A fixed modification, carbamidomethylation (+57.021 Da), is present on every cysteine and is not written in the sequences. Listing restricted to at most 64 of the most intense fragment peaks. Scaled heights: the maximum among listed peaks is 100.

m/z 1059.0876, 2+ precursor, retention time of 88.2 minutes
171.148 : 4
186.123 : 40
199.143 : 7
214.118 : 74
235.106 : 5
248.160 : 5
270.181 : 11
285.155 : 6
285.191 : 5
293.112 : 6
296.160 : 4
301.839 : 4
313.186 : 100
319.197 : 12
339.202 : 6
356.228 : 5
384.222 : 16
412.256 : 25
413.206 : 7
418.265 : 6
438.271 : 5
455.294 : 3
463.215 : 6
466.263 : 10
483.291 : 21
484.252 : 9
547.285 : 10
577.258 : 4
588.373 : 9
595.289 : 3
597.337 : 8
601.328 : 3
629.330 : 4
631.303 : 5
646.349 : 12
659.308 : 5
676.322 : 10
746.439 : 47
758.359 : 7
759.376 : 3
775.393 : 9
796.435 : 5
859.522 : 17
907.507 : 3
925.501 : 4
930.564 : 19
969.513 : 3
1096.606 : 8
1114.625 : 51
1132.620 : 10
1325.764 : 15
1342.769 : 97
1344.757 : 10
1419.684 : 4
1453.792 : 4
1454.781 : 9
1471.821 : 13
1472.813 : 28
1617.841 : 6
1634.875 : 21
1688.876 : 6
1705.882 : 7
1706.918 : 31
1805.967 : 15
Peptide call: NVVVAYEPIW[Oxidation]AIGTGLVATK
ID confidence: medium
Explained peaks: y(2) 248.160, y(3) 319.197, y(4) 418.265, y(6) 588.373, y(8) 746.439, y(9) 859.522, y(10) 930.564, y(13) 1342.769, y(14) 1471.821, y(15) 1634.875, b(2) 214.118, b(3) 313.186, b(4) 412.256, b(5) 483.291, b(6) 646.349, b(7) 775.393, y(11)-H2O 1114.625, y(14)-H2O 1453.792, y(14)-NH3 1454.781, y(15)-NH3 1617.841, y(16)-NH3 1688.876, b(3)-NH3 296.160, b(5)-NH3 466.263, b(6)-NH3 629.330, a(2) 186.123, a(3) 285.191, a(5) 455.294, internal-VV-CO 171.148, internal-VV 199.143, internal-AY 235.106, internal-VVA 270.181, internal-YE 293.112, internal-VAYE 463.215, internal-PIW[Oxidation]A 484.252, internal-PIW[Oxidation]AI 597.337

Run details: The biological material was derived from Sordaria macrospora. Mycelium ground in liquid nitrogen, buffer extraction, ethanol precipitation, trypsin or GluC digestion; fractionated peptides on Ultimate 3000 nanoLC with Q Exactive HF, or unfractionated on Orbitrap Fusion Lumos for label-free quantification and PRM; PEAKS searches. Sample conditions: strain: R19027 (wild type); genotype: wild type; genome: PRJNA391581; material: mycelium; time: 7 days; medium: BMM liquid medium; method: trypsin digestion, pH 8. Protease used: trypsin.